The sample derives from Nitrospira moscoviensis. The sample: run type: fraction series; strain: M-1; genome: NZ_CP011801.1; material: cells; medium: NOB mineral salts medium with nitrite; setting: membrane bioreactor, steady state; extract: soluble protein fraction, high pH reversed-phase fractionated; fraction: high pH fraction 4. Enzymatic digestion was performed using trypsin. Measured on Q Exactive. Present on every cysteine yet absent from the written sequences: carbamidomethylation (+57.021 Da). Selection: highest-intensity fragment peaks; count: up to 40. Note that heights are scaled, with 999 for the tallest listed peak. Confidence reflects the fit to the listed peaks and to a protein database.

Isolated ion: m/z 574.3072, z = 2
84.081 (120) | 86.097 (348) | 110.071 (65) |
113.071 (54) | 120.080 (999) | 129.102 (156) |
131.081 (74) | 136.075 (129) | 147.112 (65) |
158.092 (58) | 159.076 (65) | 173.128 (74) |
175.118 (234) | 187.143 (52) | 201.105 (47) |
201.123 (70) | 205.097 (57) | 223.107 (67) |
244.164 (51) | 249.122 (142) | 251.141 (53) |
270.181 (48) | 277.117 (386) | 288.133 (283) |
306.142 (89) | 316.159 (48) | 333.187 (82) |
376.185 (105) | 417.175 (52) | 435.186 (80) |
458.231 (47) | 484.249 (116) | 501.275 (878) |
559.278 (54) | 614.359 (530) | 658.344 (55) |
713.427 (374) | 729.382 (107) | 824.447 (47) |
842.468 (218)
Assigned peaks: {"175.12": "y1 +R", "501.28": "y5", "251.14": "y5 2+", "614.36": "y6 +L", "713.43": "y7 +V", "842.47": "y8 +E", "159.08": "b2 +GT", "306.14": "b3 +F", "435.19": "b4 +E", "158.09": "y1-NH3", "484.25": "y5-NH3", "288.13": "b3-H2O", "417.18": "b4-H2O", "131.08": "a2", "249.12": "int(TF)", "277.12": "int(FE)", "376.19": "int(FEV)", "86.10": "imm. L/I", "120.08": "imm. F"}
ID: GTFEVLPTGAR
ID confidence: 99%
Monoisotopic mass: 1146.6033 Da; Mass error: -3.0 ppm; Protein: Putative Acyltransferase (NITMOv2_0358, A0A0K2G7E9); Residues: 146-156